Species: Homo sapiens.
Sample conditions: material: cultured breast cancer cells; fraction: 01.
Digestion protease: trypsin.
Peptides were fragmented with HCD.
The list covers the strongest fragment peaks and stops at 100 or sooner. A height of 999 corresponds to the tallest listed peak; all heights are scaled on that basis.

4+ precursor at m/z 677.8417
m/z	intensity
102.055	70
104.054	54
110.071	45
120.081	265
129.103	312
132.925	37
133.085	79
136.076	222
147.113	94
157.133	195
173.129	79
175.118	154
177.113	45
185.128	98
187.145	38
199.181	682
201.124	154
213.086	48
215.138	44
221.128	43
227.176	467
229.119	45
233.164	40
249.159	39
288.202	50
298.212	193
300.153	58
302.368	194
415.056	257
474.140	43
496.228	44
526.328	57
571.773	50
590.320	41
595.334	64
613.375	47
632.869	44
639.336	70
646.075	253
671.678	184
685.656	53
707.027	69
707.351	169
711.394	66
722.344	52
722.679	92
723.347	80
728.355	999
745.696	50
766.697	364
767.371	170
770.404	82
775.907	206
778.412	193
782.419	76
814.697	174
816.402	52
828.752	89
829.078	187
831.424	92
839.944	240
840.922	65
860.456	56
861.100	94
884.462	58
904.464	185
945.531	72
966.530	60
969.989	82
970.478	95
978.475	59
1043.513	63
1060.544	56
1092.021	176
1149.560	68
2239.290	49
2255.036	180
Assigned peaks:
y17+++	728.36
a2	199.18
b2	227.18
y18+++	766.70
y1-H2O	129.10
y13++	839.94
imm(Y)	136.08
y12++	775.91
int LA-CO	157.13
b3	298.21
y14++	904.46
y17++	1092.02
int LD-CO	201.12
int LA	185.13
y1	147.11
y13-NH3++	831.42
y15++	969.99
b7	770.40
imm(E)	102.06
y18++	1149.56
y11++	711.39
y16++	1043.51
int ALD	300.15
b5	526.33
imm(M)	104.05
int DP	213.09
int LD	229.12
y9++	590.32
Peptide call: LLALDPM(ox)MEQEIEEIRQKYQSK, leaning; alternatively LLALDPMM(ox)EQEIEEIRQKYQSK, doubtful
The fragments leave the site open.
Protein's organism: Homo sapiens; Precursor neutral mass: 2707.338 Da